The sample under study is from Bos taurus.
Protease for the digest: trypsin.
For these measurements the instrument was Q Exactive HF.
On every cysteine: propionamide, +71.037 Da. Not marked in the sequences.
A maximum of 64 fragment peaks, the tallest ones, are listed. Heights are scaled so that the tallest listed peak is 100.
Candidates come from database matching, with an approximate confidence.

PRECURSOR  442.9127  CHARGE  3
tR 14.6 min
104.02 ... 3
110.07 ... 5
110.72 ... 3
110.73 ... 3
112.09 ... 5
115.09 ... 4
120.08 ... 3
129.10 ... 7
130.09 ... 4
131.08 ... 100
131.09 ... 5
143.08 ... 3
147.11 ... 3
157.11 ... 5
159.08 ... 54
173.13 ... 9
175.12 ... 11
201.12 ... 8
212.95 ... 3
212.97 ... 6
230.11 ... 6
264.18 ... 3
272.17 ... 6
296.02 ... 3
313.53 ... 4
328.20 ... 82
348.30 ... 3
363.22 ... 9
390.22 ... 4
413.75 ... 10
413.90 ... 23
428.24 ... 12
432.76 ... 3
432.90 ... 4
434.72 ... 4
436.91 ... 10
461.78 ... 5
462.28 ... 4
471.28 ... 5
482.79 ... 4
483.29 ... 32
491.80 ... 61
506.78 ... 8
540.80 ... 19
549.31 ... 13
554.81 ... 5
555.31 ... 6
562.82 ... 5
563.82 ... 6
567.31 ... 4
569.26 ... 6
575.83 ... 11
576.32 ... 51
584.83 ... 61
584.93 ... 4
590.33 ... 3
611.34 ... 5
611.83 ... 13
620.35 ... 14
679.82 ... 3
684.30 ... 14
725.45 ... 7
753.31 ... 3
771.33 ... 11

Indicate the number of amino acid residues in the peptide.
Peptide length = 12 residues.

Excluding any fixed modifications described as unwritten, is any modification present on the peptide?
The answer is no.

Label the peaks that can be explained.
ion	m/z
immonium R-17	112.09
internal-AA-28	115.09
a2	131.08
internal-AA	143.08
y1-18	157.11
b2	159.08
internal-TV-28	173.13
y1	175.12
internal-TV	201.12
b3	230.11
y4^2	264.18
y2	272.17
y6^2	363.22
y10^3	390.22
y11^3	413.90
y7-17^2	432.76
parent-18^3	436.91
y8-18^2	482.79
y8-17^2	483.29
y8^2	491.80
y9-17^2	540.80
y9^2	549.31
y10-18^2	575.83
y10-17^2	576.32
y10^2	584.83
y11-18^2	611.34
y11-17^2	611.83
y11^2	620.35
y6	725.45

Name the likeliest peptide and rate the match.
SAADTRPTVRPR
Chance of being right: 99%